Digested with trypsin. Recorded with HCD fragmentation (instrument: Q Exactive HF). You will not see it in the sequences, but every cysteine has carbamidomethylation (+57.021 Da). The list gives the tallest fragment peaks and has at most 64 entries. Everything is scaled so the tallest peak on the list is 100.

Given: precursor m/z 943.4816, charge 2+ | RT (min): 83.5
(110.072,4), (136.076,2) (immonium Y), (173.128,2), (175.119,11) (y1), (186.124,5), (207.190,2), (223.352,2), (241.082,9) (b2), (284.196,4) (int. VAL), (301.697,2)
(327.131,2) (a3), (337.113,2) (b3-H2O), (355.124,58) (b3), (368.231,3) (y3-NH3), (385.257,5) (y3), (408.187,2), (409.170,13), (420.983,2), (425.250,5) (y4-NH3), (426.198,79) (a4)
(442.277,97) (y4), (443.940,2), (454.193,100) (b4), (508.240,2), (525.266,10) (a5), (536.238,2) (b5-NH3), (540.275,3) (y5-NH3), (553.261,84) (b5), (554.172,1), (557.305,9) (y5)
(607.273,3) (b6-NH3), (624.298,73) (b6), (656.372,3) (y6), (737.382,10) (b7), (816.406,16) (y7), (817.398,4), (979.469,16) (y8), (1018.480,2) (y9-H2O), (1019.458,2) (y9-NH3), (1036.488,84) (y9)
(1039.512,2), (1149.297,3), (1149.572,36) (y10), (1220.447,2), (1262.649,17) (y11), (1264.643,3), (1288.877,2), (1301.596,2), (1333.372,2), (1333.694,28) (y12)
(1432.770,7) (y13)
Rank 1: [Gln->pyro-Glu]-QENVVALLGYCVDGPLR, almost certain
Mods: cyclisation to pyroglutamate on the N-terminus
Formula: C83H132N22O26S
Bond coverage: 14 of 16
Measured neutral mass: 1884.949 Da
Order not shown by the fragments: Q1-E2, P15-L16